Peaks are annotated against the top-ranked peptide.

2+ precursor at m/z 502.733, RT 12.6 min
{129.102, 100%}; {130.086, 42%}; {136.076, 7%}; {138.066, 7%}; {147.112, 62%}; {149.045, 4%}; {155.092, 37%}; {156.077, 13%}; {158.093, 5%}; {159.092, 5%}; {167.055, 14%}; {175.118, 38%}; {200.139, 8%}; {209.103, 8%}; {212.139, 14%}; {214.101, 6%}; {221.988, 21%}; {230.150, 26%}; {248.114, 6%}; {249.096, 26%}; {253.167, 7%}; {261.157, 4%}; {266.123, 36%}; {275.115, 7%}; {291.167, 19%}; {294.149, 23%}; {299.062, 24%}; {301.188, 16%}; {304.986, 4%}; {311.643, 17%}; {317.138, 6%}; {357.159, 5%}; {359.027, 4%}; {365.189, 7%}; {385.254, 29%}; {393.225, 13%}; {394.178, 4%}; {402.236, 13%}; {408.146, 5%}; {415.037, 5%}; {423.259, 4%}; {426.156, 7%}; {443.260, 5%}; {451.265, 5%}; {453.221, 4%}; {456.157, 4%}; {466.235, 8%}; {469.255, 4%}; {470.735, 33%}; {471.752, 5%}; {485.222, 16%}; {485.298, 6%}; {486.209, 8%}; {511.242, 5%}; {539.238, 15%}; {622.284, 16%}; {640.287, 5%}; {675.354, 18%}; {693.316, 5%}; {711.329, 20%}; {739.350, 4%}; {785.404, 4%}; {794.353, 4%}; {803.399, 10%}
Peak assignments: y1-H2O = 129.102 | y1-NH3 = 130.086 | y1 = 147.112 | y2-CH4SO = 230.150 | b2-H2O = 248.114 | b2-NH3 = 249.096 | b2 = 266.123 | y2 = 294.149 | y3-CH4SO = 301.188 | b5-H2O²⁺ = 311.643 | y3 = 365.189 | y4-CH4SO = 402.236 | b3-H2O = 408.146 | b3 = 426.156 | y4 = 466.235 | parent-CH4SO²⁺ = 470.735 | a4 = 511.242 | b4 = 539.238 | b5-H2O = 622.284 | b5 = 640.287 | y6-CH4SO = 675.354 | b6-H2O = 693.316 | b6 = 711.329 | y6 = 739.350
Ranking:
* HQC(+57.02)ITAM(+15.99)K: very high, 99%
Modified residues: carbamidomethylation on C3 and oxidation on M7 | Molecular formula: C40H69N13O13S2 | Theoretical neutral mass: 1003.4579 Da | Explained intensity: 56% | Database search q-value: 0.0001 | Species: Mus musculus | Observed mass: 1003.451 Da | Order taken from the database: H1-Q2

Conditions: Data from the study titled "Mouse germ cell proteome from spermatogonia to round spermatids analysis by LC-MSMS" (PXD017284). In terms of species, the sample is from Mus musculus. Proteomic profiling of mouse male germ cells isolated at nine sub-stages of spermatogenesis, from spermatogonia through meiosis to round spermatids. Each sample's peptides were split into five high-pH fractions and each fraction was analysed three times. Sample details: material: male germ cells; fraction: fraction 2. Cleavage enzyme: trypsin. Mass spectrometer: Q Exactive HF. Fragmentation method: HCD.